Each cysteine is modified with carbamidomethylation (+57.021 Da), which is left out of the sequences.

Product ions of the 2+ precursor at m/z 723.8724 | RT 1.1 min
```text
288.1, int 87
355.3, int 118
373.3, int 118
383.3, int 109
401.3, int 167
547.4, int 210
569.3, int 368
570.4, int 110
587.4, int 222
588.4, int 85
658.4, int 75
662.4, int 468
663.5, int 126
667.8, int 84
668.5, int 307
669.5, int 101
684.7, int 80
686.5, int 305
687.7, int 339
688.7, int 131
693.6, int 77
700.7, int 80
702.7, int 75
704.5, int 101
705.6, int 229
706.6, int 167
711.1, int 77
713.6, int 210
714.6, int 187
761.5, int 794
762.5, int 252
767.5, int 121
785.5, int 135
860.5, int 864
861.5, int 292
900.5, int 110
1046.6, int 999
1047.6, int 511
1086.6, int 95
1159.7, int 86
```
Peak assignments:
1046.6: y9
860.5: y8
761.5: y7
1047.6: y9 M+1
662.4: y6
569.3: b5-H2O
668.5: b6-H2O
686.5: b6
861.5: y8 M+1
762.5: y7 M+1
587.4: b5
547.4: y5
401.3: b4
785.5: b7
663.5: y6 M+1
767.5: b7-H2O
373.3: a4
570.4: b5-H2O M+1
900.5: b8
383.3: b4-H2O
669.5: b6-H2O M+1
1086.6: b10
288.1: b3
1159.7: y10
588.4: b5 M+1
658.4: a6
Hits:
  ESAIWVVDGETIK (high)
Modifications: none
Molecular formula: C65H103N15O22
Theoretical neutral mass: 1445.7402 Da
Error: -6.9 ppm
Bond coverage: 7 of 12
Measured neutral mass: 1445.730 Da
Residues whose order the peaks leave open: E1-A3, G9-E10, T11-K13

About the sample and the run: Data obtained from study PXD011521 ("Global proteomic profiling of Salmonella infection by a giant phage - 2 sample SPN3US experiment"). Cells pelleted and boiled in SDS buffer; SDS-PAGE with six gel slices per lane; TCEP reduction, iodoacetamide alkylation, trypsin digestion; label-free HPLC-ESI-MS/MS on an LTQ Orbitrap Velos Pro. Protein digestion was performed with trypsin. Spectrometer: LTQ Orbitrap Velos. The fragment scans are low resolution (about ±0.5 m/z).